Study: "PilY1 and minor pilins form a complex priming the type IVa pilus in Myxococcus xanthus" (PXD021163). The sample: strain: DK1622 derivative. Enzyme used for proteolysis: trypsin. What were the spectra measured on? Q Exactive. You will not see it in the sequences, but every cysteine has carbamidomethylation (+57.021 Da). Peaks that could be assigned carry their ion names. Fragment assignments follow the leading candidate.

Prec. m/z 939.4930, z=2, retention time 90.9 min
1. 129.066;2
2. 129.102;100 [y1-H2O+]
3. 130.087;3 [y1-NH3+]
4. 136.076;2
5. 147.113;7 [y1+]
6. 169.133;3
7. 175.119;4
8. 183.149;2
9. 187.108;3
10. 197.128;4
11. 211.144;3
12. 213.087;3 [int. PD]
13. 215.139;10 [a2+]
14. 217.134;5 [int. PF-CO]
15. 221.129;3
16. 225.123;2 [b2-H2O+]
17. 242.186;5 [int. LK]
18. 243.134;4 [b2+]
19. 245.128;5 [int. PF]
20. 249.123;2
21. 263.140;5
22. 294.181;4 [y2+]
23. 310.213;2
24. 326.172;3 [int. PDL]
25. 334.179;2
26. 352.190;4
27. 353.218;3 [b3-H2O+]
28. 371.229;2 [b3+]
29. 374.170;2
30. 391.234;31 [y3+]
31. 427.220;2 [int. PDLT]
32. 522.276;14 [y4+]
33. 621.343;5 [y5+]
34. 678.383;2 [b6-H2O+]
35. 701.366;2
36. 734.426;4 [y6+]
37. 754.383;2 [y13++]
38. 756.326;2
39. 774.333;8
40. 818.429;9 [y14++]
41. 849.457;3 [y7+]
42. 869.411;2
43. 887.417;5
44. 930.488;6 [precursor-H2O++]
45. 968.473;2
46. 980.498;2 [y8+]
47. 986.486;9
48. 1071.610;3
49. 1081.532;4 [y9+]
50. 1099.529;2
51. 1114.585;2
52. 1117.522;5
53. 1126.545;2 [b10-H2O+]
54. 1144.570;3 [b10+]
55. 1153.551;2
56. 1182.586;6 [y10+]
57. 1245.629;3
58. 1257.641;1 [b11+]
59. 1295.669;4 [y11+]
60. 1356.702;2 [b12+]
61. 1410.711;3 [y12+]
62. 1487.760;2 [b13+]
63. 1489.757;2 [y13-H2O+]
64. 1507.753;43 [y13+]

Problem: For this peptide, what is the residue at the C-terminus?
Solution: Lysine (K)

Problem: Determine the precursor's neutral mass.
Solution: 1876.971 Da, which is the difference m/z − 1.00728 multiplied by 2.

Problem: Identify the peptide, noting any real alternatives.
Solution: ELKPDLTTMDIVMPFK [very high, 99%]

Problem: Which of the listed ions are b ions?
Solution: b2, b3, b10, b11, b12 and b13.